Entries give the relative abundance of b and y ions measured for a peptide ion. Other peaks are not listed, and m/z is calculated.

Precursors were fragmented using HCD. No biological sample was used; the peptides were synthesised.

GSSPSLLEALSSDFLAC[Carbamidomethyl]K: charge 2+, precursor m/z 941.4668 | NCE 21
529.262 40 b_6
825.924 100 y_15²⁺
840.392 48 y_7
842.425 35 b_9
927.424 84 y_8
955.509 41 b_10
1040.508 64 y_9
1042.542 28 b_11
1111.545 44 y_10
1129.573 31 b_12
1240.588 58 y_11
1353.672 60 y_12

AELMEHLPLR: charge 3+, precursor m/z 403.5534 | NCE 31
175.119 21 y_1
193.132 3 y_3²⁺
201.087 34 b_2
288.203 3 y_2
314.171 3 b_3
318.203 46 y_5²⁺
356.160 3 b_6²⁺
382.724 16 y_6²⁺
385.256 100 y_3
448.245 39 y_7²⁺
498.340 56 y_4
504.787 33 y_8²⁺
569.308 7 y_9²⁺
635.399 49 y_5
764.441 46 y_6
895.482 19 y_7

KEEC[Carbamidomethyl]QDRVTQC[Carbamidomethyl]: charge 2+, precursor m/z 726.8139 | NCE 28
179.048 26 y_1
258.145 10 b_2
307.107 19 y_2
387.187 13 b_3
408.155 14 y_3
547.218 4 b_4
573.764 9 b_9²⁺
637.793 100 b_10²⁺
663.324 33 y_5
778.351 14 y_6
790.304 23 b_6
906.410 15 y_7
946.405 5 b_7
1045.473 20 b_8
1066.440 26 y_8
1146.521 22 b_9
1195.483 57 y_9
1274.579 12 b_10
1324.526 51 y_10

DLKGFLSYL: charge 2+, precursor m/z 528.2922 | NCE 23
132.102 73 y_1
229.118 7 b_2
295.165 70 y_2
337.697 1 b_6²⁺
357.213 2 b_3
381.213 6 b_7²⁺
382.197 13 y_3
414.235 2 b_4
414.237 2 y_7²⁺
462.745 5 b_8²⁺
470.779 1 y_8²⁺
495.281 5 y_4
561.303 10 b_5
674.387 39 b_6
699.371 3 y_6
761.419 100 b_7
827.466 24 y_7
924.483 81 b_8

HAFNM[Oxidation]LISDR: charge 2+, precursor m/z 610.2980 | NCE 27
175.119 18 y_1
209.103 100 b_2
290.146 2 y_2
356.172 12 b_3
377.178 13 y_3
432.716 1 y_7²⁺
470.215 4 b_4
490.262 7 y_4
506.250 1 y_8²⁺
541.769 4 y_9²⁺
603.346 6 y_5
617.250 3 b_5
730.334 4 b_6
750.381 4 y_6
843.418 7 b_7
864.424 18 y_7
930.450 1 b_8
1011.493 70 y_8
1045.477 8 b_9
1082.530 33 y_9

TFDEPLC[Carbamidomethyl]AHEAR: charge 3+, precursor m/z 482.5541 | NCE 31
175.119 5 y_1
246.156 6 y_2
249.123 11 b_2
256.632 2 y_4²⁺
364.150 7 b_3
372.166 10 y_6²⁺
375.199 7 y_3
428.708 9 y_7²⁺
477.235 100 y_8²⁺
512.258 13 y_4
541.756 4 y_9²⁺
583.295 19 y_5
590.246 3 b_5
599.269 18 y_10²⁺
672.804 4 y_11²⁺
743.325 35 y_6
856.409 11 y_7
953.462 19 y_8

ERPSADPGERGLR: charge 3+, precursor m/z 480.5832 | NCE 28
175.119 1 y_1
251.166 1 y_4²⁺
286.151 1 b_2
315.688 1 y_5²⁺
344.198 1 y_6²⁺
345.224 1 y_3
392.725 100 y_7²⁺
501.326 1 y_4
529.273 1 y_10²⁺
541.273 1 b_5
548.263 1 b_10²⁺
577.799 2 y_11²⁺
633.315 1 b_12²⁺
656.300 33 b_6
687.390 1 y_6
939.417 1 b_9

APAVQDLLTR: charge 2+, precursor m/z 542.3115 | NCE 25
169.097 20 b_2
175.119 3 y_1
240.134 19 b_3
276.167 5 y_2
339.203 18 b_4
373.214 2 y_6²⁺
389.251 5 y_3
422.748 2 y_7²⁺
458.267 3 y_8²⁺
467.261 6 b_5
502.335 8 y_4
506.793 100 y_9²⁺
582.288 3 b_6
617.362 17 y_5
695.372 2 b_7
745.420 48 y_6
808.456 2 b_8
844.489 23 y_7
909.504 1 b_9
915.526 35 y_8
1012.579 2 y_9